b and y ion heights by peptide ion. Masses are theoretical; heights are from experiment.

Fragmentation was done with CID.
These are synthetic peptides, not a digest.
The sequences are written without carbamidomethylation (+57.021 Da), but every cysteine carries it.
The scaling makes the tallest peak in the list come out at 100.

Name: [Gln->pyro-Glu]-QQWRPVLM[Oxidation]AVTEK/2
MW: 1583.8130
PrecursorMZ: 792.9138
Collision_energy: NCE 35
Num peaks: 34
240.098 9 b2
276.155 20 y2
377.203 49 y3
389.703 5 b6^2+
404.218 4 y7^2+
426.177 7 b3
446.245 8 b7^2+
453.752 2 y8^2+
476.271 42 y4
502.278 2 y9^2+
519.763 41 b8^2+
547.309 18 y5
555.282 7 b9^2+
580.329 4 y10^2+
582.278 42 b4
604.816 13 b10^2+
655.340 19 b11^2+
673.368 6 y11^2+
679.331 8 b5
694.344 16 y6
719.861 11 b12^2+
737.398 21 y12^2+
778.399 42 b6
807.428 9 y7
891.484 58 b7
906.496 3 y8
1003.549 36 y9
1038.519 36 b8
1109.556 38 b9
1159.650 1 y10
1208.625 77 b10
1309.672 66 b11
1345.730 1 y11
1438.715 100 b12

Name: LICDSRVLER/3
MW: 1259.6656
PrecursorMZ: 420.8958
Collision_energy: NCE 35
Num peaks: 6
227.175 7 b2
380.227 26 y6^2+
437.741 4 y7^2+
502.233 5 b4
517.756 100 y8^2+
574.298 6 y9^2+

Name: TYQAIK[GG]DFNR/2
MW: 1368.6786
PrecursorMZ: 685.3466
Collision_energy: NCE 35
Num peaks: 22
265.118 7 b2
289.162 7 y2
393.177 15 b3
397.201 5 y5^2+
436.230 25 y3
453.743 4 y6^2+
464.214 34 b4
489.262 2 y7^2+
541.269 1 b8^2+
551.257 58 y4
553.291 28 y8^2+
577.298 25 b5
598.291 1 b9^2+
634.823 7 y9^2+
793.395 100 y5
819.436 21 b6
906.479 43 y6
934.463 11 b7
977.516 55 y7
1081.531 6 b8
1105.575 17 y8
1195.574 6 b9

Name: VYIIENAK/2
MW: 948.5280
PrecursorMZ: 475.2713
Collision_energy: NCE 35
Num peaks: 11
263.139 47 b2
332.193 3 y3
344.205 4 y6^2+
376.223 15 b3
425.737 2 y7^2+
461.235 12 y4
489.307 2 b4
574.320 38 y5
618.350 7 b5
687.404 100 y6
850.467 4 y7

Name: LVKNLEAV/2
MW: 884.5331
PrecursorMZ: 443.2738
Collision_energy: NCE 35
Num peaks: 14
189.123 20 y2
213.160 31 b2
228.152 1 b4^2+
318.166 5 y3
341.255 2 b3
349.216 4 b6^2+
384.734 45 b7^2+
455.298 1 b4
545.293 4 y5
568.382 11 b5
673.388 100 y6
697.424 40 b6
768.461 39 b7
772.456 5 y7

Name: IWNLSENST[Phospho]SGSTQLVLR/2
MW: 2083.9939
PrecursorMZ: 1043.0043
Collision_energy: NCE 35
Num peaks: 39
300.171 7 b2
387.271 37 y3
414.214 31 b3
480.777 1 y9^2+
500.355 45 y4
527.298 23 b4
571.284 3 y10^2+
614.330 27 b5
614.800 7 y11^2+
628.414 35 y5
671.822 5 y12^2+
729.462 67 y6
736.343 9 y13^2+
743.372 15 b6
779.859 11 y14^2+
816.494 30 y7
836.401 13 y15^2+
857.415 34 b7
873.515 87 y8
893.423 74 y16^2+
944.447 100 b8
960.547 64 y9
986.462 13 y17^2+
1125.461 3 b9
1141.561 23 y10
1212.493 15 b10
1228.593 46 y11
1269.515 7 b11
1342.636 62 y12
1356.547 15 b12
1457.594 3 b13
1471.679 14 y13
1558.711 59 y14
1585.653 11 b14
1671.795 17 y15
1698.737 14 b15
1785.838 5 y16
1797.806 13 b16
1910.890 16 b17

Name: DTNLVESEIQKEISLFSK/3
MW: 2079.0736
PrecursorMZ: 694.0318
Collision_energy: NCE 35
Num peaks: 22
217.082 1 b2
331.125 6 b3
381.213 2 y3
444.209 14 b4
476.279 3 y8^2+
494.297 2 y4
543.277 9 b5
581.329 8 y5
596.850 2 y10^2+
629.320 2 b11^2+
661.372 7 y11^2+
672.320 5 b6
704.888 11 y12^2+
750.383 4 b13^2+
769.409 65 y13^2+
793.899 3 b14^2+
818.943 100 y14^2+
823.456 2 y7
875.485 16 y15^2+
923.975 4 b16^2+
932.507 28 y16^2+
1001.479 1 b9